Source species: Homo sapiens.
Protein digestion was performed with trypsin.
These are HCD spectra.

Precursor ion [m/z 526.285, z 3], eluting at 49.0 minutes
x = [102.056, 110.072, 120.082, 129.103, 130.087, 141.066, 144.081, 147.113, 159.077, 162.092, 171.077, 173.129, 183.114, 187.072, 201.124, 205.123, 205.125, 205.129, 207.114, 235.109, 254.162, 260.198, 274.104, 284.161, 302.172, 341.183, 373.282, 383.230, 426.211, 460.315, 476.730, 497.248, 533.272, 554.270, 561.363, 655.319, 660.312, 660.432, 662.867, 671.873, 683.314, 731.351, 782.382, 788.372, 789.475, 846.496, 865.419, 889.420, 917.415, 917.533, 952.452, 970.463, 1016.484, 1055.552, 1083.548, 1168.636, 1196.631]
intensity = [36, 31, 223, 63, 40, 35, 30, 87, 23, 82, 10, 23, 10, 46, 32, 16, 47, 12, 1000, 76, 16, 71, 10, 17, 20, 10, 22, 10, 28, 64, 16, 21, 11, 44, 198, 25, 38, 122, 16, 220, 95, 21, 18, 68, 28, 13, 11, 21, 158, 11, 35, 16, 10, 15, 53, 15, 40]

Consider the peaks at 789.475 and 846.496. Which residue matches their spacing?
The match is glycine (G): gap 57.021, residue mass 57.021.

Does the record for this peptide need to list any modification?
Modifications to report: none.

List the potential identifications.
SFPRGDAGEVTSLLK, probability 0.99

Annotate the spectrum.
102.056 -> imm. E, 120.082 -> imm. F, 129.103 -> y1-H2O, 130.087 -> y1-NH3, 147.113 -> y1, 159.077 -> internal-DA-CO, 173.129 -> internal-VT-CO, 183.114 -> internal-VT-H2O, 187.072 -> internal-DA, 201.124 -> internal-VT, 207.114 -> a2, 235.109 -> b2, 254.162 -> internal-PR, 260.198 -> y2, 284.161 -> internal-TSL-H2O, 302.172 -> internal-TSL, 373.282 -> y3, 426.211 -> internal-PRGD, 460.315 -> y4, 497.248 -> internal-PRGDA, 554.270 -> internal-PRGDAG, 561.363 -> y5, 660.312 -> b6, 660.432 -> y6, 662.867 -> y13-H2O^2, 671.873 -> y13^2, 731.351 -> b7, 788.372 -> b8, 789.475 -> y7, 846.496 -> y8, 889.420 -> a9, 917.415 -> b9, 917.533 -> y9, 1016.484 -> b10

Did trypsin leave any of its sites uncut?
1 (after R4).

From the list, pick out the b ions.
b2, b6, b7, b8, b9 and b10.

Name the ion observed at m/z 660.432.
That's y6 at m/z 660.432, in other words the last 6 residues (VTSLLK), charge 1+.